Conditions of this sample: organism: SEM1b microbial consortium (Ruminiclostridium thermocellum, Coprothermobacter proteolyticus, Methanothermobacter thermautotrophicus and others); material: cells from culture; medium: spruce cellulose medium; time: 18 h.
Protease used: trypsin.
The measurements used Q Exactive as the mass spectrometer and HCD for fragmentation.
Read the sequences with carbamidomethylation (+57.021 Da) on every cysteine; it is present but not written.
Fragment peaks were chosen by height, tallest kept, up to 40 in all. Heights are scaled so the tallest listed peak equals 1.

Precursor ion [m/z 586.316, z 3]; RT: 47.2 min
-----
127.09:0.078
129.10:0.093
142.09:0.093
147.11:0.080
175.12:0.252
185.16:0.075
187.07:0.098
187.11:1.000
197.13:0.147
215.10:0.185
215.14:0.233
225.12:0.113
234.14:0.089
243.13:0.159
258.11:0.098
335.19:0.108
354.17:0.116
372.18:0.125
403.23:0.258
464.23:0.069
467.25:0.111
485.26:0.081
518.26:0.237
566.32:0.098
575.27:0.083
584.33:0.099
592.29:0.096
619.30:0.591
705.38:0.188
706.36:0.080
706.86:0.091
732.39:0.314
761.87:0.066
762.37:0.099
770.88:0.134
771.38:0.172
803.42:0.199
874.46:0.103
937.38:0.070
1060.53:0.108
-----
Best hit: ELEIVLGEAALTDLDR
Confidence in the match: confident
Elemental formula: C76H129N19O28 | Calculated monoisotopic mass: 1755.9254 Da | Intensity explained: 52% | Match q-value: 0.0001 | Protein: V-type ATP synthase beta chain (atpB, B5Y8B6) | Position in protein: 383-398 | Taxon: Coprothermobacter proteolyticus | Observed mass: 1755.926 Da | Order taken from the database: E1-L2, G7-E8, L14-D15
Matched peaks: y1 175.12; internal GE 187.07; a2 215.14; b2-H2O 225.12; b2 243.13; internal GEA 258.11; b3-H2O 354.17; b3 372.18; y3 403.23; b4-H2O 467.25; b4 485.26; y4 518.26; b5-H2O 566.32; b5 584.33; y5 619.30; y6 732.39; y7 803.42; y8 874.46; y10 1060.53